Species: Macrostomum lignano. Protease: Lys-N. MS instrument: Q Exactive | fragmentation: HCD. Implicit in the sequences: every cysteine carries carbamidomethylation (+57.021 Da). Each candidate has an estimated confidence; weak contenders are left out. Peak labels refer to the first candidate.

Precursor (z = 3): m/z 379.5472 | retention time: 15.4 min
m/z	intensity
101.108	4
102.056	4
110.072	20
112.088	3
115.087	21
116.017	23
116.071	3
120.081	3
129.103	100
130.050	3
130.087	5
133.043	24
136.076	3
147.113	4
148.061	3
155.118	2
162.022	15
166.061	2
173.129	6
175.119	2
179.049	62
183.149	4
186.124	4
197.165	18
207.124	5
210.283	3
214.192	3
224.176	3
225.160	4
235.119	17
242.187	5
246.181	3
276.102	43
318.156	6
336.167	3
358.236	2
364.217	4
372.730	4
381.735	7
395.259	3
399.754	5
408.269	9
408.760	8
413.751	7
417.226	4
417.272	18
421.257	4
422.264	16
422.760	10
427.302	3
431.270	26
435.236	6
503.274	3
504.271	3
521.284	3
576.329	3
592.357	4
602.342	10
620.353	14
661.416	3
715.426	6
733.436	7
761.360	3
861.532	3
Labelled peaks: a1 101.11 | H immonium 110.07 | C(cam) immonium 133.04 | y1 179.05 | a2 214.19 | b2-H2O 224.18 | b2-NH3 225.16 | b2 242.19 | y2 276.10 | internal PHT-H2O 318.16 | internal PHT 336.17 | b7-H2O²⁺ 372.73 | b7²⁺ 381.74 | b8-H2O²⁺ 422.26 | b8-NH3²⁺ 422.76 | b4 427.30 | b8²⁺ 431.27 | internal PHTV 435.24 | b6 661.42 | b8 861.53
Call: KIGKPHTVPC (prob. 0.99)
Chemical formula: C50H85N15O13S | Calculated mass: 1135.6172 Da | Mass error: +2.3 ppm | Intensity explained: 40% | Observed mass: 1135.620 Da | Order taken from the database: K1-I2, G3-K4, P5-H6